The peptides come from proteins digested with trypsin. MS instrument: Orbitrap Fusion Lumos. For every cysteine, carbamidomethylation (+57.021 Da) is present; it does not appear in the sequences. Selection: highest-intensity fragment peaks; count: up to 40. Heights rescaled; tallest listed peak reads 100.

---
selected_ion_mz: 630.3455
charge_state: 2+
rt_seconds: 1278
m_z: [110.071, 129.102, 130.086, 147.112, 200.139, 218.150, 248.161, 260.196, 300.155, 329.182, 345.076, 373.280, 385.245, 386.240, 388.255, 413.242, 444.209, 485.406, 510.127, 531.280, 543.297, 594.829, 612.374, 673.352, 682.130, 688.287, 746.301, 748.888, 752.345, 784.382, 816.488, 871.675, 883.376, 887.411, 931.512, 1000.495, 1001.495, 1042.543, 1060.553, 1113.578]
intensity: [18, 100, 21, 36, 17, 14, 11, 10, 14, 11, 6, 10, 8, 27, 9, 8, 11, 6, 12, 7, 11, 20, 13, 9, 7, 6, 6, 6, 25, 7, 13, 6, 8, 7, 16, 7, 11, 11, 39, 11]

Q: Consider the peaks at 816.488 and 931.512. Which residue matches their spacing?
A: A difference of 115.024 is observed; it matches asparagine (N) with deamidation, residue mass 115.027.

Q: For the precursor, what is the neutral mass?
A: 1258.676 Da. Working: subtract the proton mass 1.00728 from the m/z, then multiply by 2.

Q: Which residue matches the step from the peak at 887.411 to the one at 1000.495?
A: A gap of 113.084 fits leucine or isoleucine (L/I), residue mass 113.084.

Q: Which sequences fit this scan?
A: AKEN[Deamidated]EKADLLK (99%)

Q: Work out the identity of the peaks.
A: 129.102 y1-H2O | 130.086 y1-NH3 | 147.112 y1 | 200.139 b2 | 260.196 y2 | 300.155 internal-ADL | 329.182 b3 | 373.280 y3 | 413.242 internal-ADLL | 444.209 b4 | 594.829 y10++ | 816.488 y7 | 887.411 b8 | 931.512 y8 | 1000.495 b9 | 1042.543 y9-H2O | 1060.553 y9 | 1113.578 b10

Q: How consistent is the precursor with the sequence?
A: The calculated value is m/z 630.3457, and the resulting error is -0.3 ppm.

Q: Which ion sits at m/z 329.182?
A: Ion b3 is the peak at m/z 329.182: the first 3 residues (AKE), charge 1+.

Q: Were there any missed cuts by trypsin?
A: The peptide has 2, after K2 and K6.

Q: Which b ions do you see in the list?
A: b2, b3, b4, b8, b9 and b10.